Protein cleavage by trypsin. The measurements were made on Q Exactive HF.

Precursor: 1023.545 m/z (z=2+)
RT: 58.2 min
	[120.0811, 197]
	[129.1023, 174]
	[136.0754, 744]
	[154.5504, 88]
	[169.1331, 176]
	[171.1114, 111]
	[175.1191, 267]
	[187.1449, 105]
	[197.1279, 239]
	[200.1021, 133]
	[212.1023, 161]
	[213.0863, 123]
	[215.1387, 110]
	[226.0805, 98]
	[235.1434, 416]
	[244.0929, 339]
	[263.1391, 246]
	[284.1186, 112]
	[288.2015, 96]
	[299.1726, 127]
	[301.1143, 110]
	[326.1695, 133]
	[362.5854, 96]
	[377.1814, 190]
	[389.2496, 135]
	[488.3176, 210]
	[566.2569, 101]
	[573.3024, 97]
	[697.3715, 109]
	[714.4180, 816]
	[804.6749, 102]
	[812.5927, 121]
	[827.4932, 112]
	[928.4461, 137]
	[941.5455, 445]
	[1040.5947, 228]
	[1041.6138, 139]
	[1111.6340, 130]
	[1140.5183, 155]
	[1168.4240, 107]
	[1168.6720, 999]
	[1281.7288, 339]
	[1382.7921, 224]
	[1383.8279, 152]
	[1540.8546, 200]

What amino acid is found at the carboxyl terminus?
R, arginine.

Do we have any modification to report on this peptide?
No, nothing to report.

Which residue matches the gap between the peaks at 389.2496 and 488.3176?
The difference is 99.0680, which corresponds to valine (V), residue mass 99.0684.

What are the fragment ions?
- 136.0754: imm. Y
- 171.1114: internal-LG
- 175.1191: y1
- 187.1449: internal-TL-CO
- 197.1279: internal-TL-H2O
- 215.1387: internal-TL
- 226.0805: internal-NE-H2O
- 235.1434: a2
- 244.0929: internal-NE
- 263.1391: b2
- 288.2015: y2
- 301.1143: internal-NEG
- 326.1695: internal-PEV
- 377.1814: b3
- 389.2496: y3
- 488.3176: y4
- 714.4180: y6
- 827.4932: y7
- 941.5455: y8
- 1040.5947: y9
- 1111.6340: y10
- 1168.6720: y11
- 1281.7288: y12
- 1382.7921: y13
- 1540.8546: y15

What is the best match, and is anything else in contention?
YVNEGTTLGAVNLPEVTLR
Estimated probability: 0.99

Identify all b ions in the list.
b2 and b3.